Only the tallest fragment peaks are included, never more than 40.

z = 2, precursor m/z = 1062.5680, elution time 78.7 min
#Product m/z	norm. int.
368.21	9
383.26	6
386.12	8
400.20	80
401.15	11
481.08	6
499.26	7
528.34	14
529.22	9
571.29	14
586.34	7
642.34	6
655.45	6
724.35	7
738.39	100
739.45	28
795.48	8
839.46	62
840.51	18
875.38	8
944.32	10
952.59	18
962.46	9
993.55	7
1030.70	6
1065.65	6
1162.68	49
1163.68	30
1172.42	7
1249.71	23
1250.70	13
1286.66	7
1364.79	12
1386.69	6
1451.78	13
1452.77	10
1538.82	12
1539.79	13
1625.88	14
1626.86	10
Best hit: ALGGSLSSSDSPLLTPLQPGAR
Conf.: 99%
Modified residues: none; Theoretical neutral mass: 2123.1222 Da; Precursor error: -0.4 ppm; Explained intensity: 89%; Cleavages seen: 13 of 21; Source protein: Potassium/sodium hyperpolarization-activated cyclic nucleotide-gated channel 4 (Hcn4, O70507); Protein positions: 914-935; Taxon: Mus musculus; Observed mass: 2123.121 Da; Stretches of unproven order: A1-S5, P16-L17, P19-R22
Peak assignments:
ion	m/z
b5-H2O+	368.21
y4-NH3+	383.26
b5+	386.12
y4+	400.20
y4+ M+1	401.15
b6+	499.26
y5+	528.34
b7+	586.34
b8-H2O+	655.45
y7+	738.39
y7+ M+1	739.45
y8+	839.46
y8+ M+1	840.51
b10+	875.38
b11-H2O+	944.32
y9+	952.59
b11+	962.46
y10+	1065.65
y11+	1162.68
y11+ M+1	1163.68
y12+	1249.71
y12+ M+1	1250.70
y13+	1364.79
b15+	1386.69
y14+	1451.78
y14+ M+1	1452.77
y15+	1538.82
y15+ M+1	1539.79
y16+	1625.88
y16+ M+1	1626.86

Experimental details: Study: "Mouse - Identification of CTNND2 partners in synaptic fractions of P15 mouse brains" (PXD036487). Biological source: Mus musculus. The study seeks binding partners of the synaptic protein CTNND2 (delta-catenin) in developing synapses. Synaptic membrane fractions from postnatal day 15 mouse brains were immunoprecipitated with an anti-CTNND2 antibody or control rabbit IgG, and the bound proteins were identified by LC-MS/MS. Recorded for this sample: strain: Swiss; material: brain synaptic membrane fraction; time: postnatal day 15. Proteolytic enzyme: trypsin. Which instrument and fragmentation? Orbitrap Fusion and HCD. Fragment m/z values are accurate only to about 0.5.